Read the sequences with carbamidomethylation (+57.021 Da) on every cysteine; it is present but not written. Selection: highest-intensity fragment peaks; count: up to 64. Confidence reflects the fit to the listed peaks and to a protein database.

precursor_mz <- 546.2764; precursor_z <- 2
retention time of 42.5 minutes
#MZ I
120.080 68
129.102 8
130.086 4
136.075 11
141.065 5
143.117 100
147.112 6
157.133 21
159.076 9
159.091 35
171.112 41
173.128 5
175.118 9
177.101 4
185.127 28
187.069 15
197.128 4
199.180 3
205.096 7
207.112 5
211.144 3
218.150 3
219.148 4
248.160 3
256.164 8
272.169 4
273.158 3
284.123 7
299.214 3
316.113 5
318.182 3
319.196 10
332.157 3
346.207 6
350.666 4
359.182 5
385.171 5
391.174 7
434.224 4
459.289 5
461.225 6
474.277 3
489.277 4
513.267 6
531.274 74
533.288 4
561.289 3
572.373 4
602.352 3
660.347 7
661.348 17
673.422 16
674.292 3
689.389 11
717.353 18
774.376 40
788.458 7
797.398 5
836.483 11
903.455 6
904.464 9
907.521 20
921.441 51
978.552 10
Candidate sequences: {"AVFGWPDATK": "90%"}
Theoretical neutral mass: 1090.5447 Da
Error: -5.9 ppm
Cleavages seen: 8 of 9
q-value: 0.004
Source protein: Valine--tRNA ligase (glp-4, Q9U1Q4)
Protein positions: 579-588
Specificity: one end was not made by the enzyme
Ion assignments: 143.117 (a(2)); 531.274 (y(5)); 120.080 (immonium F); 921.441 (y(8)); 171.112 (b(2)); 774.376 (y(7)); 159.091 (immonium W); 717.353 (y(6)); 187.069 (internal-DA); 319.196 (y(3)); 159.076 (internal-DA-CO); 129.102 (y(1)-H2O); 205.096 (internal-FG); 284.123 (internal-PDA); 391.174 (internal-FGW); 147.112 (y(1)); 513.267 (y(5)-H2O); 461.225 (y(8)++); 385.171 (internal-PDAT); 359.182 (y(6)++); 177.101 (internal-FG-CO); 434.224 (y(4)); 130.086 (y(1)-NH3); 350.666 (y(6)-NH3++); 248.160 (y(2)); 318.182 (b(3))

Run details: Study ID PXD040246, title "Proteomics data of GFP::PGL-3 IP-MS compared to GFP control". Sample source (organism): Caenorhabditis elegans. Sample details: material: embryos; treatment: heat stress (26 °C); extract: GFP-Trap immunoprecipitation. The peptides come from proteins digested with trypsin. The instrument was Orbitrap Exploris 480, and the fragmentation method was HCD.